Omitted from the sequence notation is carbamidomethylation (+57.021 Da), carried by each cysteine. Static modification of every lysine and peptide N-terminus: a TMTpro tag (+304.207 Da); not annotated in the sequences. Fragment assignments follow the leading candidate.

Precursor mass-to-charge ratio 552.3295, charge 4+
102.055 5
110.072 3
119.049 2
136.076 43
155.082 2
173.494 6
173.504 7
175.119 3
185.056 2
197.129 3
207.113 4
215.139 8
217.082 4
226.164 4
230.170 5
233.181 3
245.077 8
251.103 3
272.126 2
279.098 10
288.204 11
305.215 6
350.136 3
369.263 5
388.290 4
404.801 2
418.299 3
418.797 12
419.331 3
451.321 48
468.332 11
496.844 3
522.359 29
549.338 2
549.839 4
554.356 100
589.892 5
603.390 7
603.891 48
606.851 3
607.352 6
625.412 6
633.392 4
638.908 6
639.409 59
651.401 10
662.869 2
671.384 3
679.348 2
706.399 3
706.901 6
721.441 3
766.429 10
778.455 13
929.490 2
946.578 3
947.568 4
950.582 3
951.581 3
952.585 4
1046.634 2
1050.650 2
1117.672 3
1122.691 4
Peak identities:
y1 +K	451.321
y1²⁺	226.164
y2 +A	522.359
y3 +E	651.401
y4 +D	766.429
y5 +Y	929.490
b1²⁺ +K	369.263
b2²⁺ +V	418.797
b3²⁺ +V	468.332
b4²⁺ +G	496.844
b5²⁺ +D	554.356
b6²⁺ +V	603.891
b7²⁺ +A	639.409
b9²⁺ +YD	778.455
y3-H2O	633.392
internal DE-CO	217.082
internal DE	245.077
internal YD-CO	251.103
internal VGD	272.126
internal YD	279.098
internal AYD	350.136
imm E	102.055
imm Y	136.076
cleaved tag	305.215
Assignment: KVVGDVAYDEAK
P(correct): 99%
Elemental formula: C81[13C]21H167N17[15N]6O29; Calculated monoisotopic mass: 2205.2827 Da; Matched intensity: 74%; Residues whose order the peaks leave open: none

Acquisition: The analysed material came from Mus musculus. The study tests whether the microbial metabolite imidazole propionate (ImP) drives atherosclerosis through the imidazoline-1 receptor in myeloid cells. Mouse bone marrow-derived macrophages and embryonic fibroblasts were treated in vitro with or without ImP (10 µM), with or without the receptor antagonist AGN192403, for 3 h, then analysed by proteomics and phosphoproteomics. The proteins were cleaved with trypsin. Acquisition: HCD on Orbitrap Fusion.